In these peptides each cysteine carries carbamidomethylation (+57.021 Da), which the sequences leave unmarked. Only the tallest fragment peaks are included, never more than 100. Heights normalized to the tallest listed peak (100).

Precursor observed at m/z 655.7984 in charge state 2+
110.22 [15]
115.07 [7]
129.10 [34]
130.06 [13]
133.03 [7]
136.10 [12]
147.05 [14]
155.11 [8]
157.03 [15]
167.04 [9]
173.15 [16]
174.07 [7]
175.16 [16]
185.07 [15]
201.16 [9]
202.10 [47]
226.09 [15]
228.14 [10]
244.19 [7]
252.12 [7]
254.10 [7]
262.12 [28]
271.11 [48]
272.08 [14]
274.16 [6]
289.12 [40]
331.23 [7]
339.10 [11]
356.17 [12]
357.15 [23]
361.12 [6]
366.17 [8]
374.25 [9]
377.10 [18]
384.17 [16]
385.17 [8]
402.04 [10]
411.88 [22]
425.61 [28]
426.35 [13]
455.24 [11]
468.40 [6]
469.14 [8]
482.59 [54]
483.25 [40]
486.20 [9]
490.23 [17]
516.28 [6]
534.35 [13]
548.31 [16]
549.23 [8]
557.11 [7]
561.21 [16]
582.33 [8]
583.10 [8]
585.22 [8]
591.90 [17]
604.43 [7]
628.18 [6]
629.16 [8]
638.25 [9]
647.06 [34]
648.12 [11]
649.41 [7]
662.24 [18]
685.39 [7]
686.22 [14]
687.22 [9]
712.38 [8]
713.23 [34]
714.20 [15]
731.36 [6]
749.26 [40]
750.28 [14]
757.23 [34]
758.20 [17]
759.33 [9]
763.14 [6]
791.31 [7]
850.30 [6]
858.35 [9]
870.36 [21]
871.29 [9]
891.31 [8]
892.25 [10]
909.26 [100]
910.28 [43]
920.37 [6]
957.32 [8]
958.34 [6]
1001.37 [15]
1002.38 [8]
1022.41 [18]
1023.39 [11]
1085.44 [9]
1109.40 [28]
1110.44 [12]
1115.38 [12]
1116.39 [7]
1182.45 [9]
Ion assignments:
- y(1) +K, 147.05
- y(2) +D, 262.12
- y(3) +D, 377.10
- y(4) +L, 490.23
- y(5) +A, 561.21
- y(6) +T, 662.24
- y(7) +S, 749.26
- y(8) +C, 909.26
- y(8)(2+), 455.24
- y(9) +I, 1022.41
- y(10) +S, 1109.40
- b(2) +SN, 202.10
- b(3) +S, 289.12
- b(4) +I, 402.04
- y(1)-H2O, 129.10
- y(2)-H2O, 244.19
- y(7)-H2O, 731.36
- y(7)-H2O(2+), 366.17
- y(8)-H2O, 891.31
- b(2)-NH3, 185.07
- b(3)-H2O, 271.11
- b(4)-H2O, 384.17
- p-H2O(2+), 647.06
- y(8) 13C, 910.28
- y(9) 13C, 1023.39
- y(10) 13C, 1110.44
Top hit: SNSICSTALDDK, 99%
Formula: C51H87N15O23S
Calculated monoisotopic mass: 1309.5820 Da
Error: +0.2 ppm

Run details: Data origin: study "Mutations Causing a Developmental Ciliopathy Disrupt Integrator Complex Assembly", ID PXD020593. The study covers Drosophila melanogaster and Homo sapiens. Peptides were generated by digestion with trypsin. The experiment used Orbitrap Fusion as its mass spectrometer. The fragment scans are low resolution (about ±0.5 m/z).